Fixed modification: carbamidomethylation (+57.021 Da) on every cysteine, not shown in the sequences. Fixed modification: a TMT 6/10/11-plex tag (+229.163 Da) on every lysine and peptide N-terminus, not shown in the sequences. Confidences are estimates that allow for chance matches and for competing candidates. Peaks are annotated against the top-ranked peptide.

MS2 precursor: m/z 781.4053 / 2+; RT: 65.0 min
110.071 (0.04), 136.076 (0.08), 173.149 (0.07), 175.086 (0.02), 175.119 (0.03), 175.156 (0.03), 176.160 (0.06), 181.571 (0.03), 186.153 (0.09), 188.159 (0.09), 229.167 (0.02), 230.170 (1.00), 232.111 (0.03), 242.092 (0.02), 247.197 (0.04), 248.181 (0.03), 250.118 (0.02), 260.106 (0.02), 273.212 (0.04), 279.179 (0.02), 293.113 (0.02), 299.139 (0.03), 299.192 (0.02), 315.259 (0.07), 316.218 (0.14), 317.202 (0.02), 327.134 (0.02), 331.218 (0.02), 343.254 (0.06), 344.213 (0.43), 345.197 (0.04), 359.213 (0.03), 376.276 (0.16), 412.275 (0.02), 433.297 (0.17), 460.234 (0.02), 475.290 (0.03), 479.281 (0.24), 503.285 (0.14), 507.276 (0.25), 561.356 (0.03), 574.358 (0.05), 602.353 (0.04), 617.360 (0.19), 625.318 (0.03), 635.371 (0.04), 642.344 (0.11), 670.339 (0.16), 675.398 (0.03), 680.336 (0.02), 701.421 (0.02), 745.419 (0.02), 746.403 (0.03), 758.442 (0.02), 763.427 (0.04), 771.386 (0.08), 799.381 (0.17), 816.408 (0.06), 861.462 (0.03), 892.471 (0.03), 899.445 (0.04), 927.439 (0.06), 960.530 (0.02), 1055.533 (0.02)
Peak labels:
- y1 +K, 376.276
- y2 +G, 433.297
- y3 +W(+15.99), 635.371
- y4 +Q, 763.427
- y5 +E, 892.471
- y6 +Y, 1055.533
- b1 +N, 344.213
- b2 +Y, 507.276
- b3 +Y, 670.339
- b4 +E, 799.381
- b5 +Q, 927.439
- y3-H2O, 617.360
- y4-H2O, 745.419
- y4-NH3, 746.403
- a1, 316.218
- a2, 479.281
- a3, 642.344
- a4, 771.386
- a5, 899.445
- int(YE), 293.113
- int(YY-CO), 299.139
- int(YY), 327.134
- imm. Y, 136.076
- intact tag, 230.170
Putative peptide: NYYEQW(+15.99)GK, fairly confident
Modified residues: oxidation on W6
Chemical formula: C67[13C]8H106N14[15N]2O20
Calculated mass: 1560.7978 Da
Share of listed intensity explained: 70%
Cleavages seen: 7 of 7
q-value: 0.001
Organism: Mus musculus
Neutral mass: 1560.796 Da
Residues whose order the peaks leave open: none

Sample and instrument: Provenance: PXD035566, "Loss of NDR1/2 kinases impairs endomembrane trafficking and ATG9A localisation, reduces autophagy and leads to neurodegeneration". The analysed material came from Mus musculus. Conditions of this sample: strain: C57BL/6J background; material: hippocampus; time: postnatal day 20; extract: total proteome (phospho-enrichment flow-through), high-pH reversed-phase fraction; tmt mix: 5 control and 5 Ndr1/2 double knockout hippocampi; fraction: high-pH fraction 4. Proteins were cut into peptides with trypsin. Instrument: Orbitrap Eclipse, HCD.